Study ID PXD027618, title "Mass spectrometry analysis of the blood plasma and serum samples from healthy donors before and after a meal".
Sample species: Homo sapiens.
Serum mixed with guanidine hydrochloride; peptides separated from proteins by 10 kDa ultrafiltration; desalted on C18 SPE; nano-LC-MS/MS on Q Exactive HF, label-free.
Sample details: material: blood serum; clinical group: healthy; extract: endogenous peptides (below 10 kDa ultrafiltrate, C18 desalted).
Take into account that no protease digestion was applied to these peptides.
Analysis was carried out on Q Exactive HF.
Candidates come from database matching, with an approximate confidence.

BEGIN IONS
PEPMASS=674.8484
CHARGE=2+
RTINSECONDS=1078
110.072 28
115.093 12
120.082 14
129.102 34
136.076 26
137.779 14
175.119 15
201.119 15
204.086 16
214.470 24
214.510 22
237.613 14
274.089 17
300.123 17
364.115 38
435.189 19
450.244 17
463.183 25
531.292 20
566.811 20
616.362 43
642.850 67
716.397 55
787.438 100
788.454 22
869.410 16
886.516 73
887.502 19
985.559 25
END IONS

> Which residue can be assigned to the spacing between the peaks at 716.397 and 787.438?
The step is 71.041; alanine (A) has residue mass 71.037 and matches it.

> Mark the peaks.
y1 at 175.119, b3 at 364.115, a4 at 435.189, b4 at 463.183, y4 at 531.292, y10^2+ at 566.811, prec-CH4SO^2+ at 642.850, y6 at 716.397, y7 at 787.438, y8 at 886.516, y9 at 985.559

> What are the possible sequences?
SEM(+15.99)VVAGKLQDR
Probability correct: 99%

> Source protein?
Inter-alpha-trypsin inhibitor heavy chain H4 (ITIH4, Q14624), residues 489 to 500.

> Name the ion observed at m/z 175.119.
Ion y1 is the peak at m/z 175.119: the last residue (R), charge 1+.

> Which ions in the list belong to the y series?
y1, y4, y6, y7, y8, y9 and y10.